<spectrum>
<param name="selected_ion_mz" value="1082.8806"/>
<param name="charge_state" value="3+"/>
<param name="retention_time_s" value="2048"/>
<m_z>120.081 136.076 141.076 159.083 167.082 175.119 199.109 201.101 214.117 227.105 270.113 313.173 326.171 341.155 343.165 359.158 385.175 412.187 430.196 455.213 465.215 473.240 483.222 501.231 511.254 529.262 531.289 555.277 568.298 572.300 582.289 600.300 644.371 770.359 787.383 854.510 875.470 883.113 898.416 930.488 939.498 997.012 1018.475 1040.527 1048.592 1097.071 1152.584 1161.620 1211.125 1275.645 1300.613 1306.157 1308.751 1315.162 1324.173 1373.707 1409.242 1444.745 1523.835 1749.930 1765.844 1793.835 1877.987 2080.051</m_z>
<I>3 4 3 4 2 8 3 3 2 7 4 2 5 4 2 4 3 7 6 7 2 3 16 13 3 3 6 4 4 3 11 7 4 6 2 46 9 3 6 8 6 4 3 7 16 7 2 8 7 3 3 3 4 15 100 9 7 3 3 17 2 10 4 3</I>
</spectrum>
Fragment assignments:
- 120.081: F immonium
- 175.119: y1
- 199.109: internal PE-CO
- 214.117: internal AAA
- 227.105: internal PE
- 326.171: internal VPE
- 359.158: b4
- 412.187: b5-H2O
- 430.196: b5
- 455.213: internal PEVE
- 473.240: a6
- 483.222: b6-H2O
- 501.231: b6
- 531.289: y4
- 568.298: internal PEVEL
- 582.289: b7-H2O
- 600.300: b7
- 644.371: y5
- 854.510: y7
- 875.470: y14++
- 930.488: y15-H2O++
- 939.498: y15++
- 997.012: y16++
- 1040.527: y17++
- 1048.592: y8
- 1097.071: y18++
- 1152.584: y19-H2O++
- 1211.125: y20++
- 1275.645: y21++
- 1308.751: y10
- 1315.162: y22-H2O++
- 1324.173: y22++
- 1373.707: y23++
- 1444.745: y25++
- 1523.835: y12
- 1749.930: y14
- 1877.987: y15
- 2080.051: y17
Peptide call: GTEAAAVPEVELSDQPENTFLH(cam)PIIQIDR
Est. probability: 0.90
Modified residues: carbamidomethylation on H22
Molecular formula: C142H224N38O49
Calculated mass: 3245.6204 Da
Precursor mass error: -0.1 ppm
Matched intensity: 80%
Backbone bonds with an ion: 18 of 28
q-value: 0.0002
From protein: Thyroxine-binding globulin (SERPINA7, P05543)
Residues: 361-389

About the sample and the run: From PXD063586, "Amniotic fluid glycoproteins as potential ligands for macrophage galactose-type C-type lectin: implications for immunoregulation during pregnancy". The biological material was derived from Homo sapiens. The study tests whether human amniotic fluid glycoproteins bind the macrophage galactose-type C-type lectin (MGL, CLEC10A), a possible immunoregulatory route during pregnancy. Amniotic fluid proteins were isolated by MGL pull-down and by the GalNAc-binding lectins WFL and VVL, and identified by LC-MS/MS. MGL-isolated proteins were also separated by gel into fractions. Sample conditions: material: amniotic fluid. Proteolysis was carried out with trypsin. The instrument was Orbitrap Exploris 480.